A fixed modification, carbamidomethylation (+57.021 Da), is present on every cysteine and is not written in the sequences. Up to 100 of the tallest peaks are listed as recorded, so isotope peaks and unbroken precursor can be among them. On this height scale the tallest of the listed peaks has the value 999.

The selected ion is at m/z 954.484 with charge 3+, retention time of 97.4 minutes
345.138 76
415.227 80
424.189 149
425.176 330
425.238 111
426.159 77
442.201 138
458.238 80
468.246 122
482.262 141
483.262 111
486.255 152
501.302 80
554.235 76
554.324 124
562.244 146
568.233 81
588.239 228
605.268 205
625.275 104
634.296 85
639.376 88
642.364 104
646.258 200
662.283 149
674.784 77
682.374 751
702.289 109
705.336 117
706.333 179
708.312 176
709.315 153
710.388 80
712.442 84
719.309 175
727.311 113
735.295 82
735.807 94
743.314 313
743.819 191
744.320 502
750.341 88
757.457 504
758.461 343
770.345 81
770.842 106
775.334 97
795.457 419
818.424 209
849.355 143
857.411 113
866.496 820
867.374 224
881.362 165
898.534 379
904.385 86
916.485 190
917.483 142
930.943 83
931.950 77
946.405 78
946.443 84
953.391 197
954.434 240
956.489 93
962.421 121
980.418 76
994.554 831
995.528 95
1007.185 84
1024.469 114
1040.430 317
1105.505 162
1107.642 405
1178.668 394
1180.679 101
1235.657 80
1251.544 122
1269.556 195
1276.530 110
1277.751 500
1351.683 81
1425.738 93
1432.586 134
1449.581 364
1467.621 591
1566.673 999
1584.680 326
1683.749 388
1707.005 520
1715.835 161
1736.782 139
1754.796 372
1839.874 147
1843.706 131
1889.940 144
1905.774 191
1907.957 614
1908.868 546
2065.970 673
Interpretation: QQNAYGGFSSTQDTVVALQALSLYATK, probability 99%
Calculated mass: 2860.4243 Da
Share of listed intensity explained: 45%
Bonds covered: 14 of 26
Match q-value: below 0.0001
Observed mass: 2860.430 Da
Labelled peaks: 482.262 y4, 682.374 y6, 795.457 y7, 866.496 y8, 994.554 y9, 1107.642 y10, 554.324 y10++, 1178.668 y11, 1277.751 y12, 639.376 y12++, 442.201 b4, 605.268 b5, 662.283 b6, 719.309 b7, 1040.430 b10, 1269.556 b12, 1584.680 b15, 1683.749 b16, 1754.796 b17, 425.238 y8-NH3++, 424.189 b4-H2O, 425.176 b4-NH3, 588.239 b5-NH3, 702.289 b7-NH3, 849.355 b8-NH3, 1251.544 b12-H2O, 1467.621 b14-H2O, 1566.673 b15-H2O, 1736.782 b17-H2O, 634.296 a6, 345.138 int. TQD

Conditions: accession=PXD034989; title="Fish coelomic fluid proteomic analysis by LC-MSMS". Digestion protease: trypsin. Measurements were performed with timsTOF Pro as the instrument.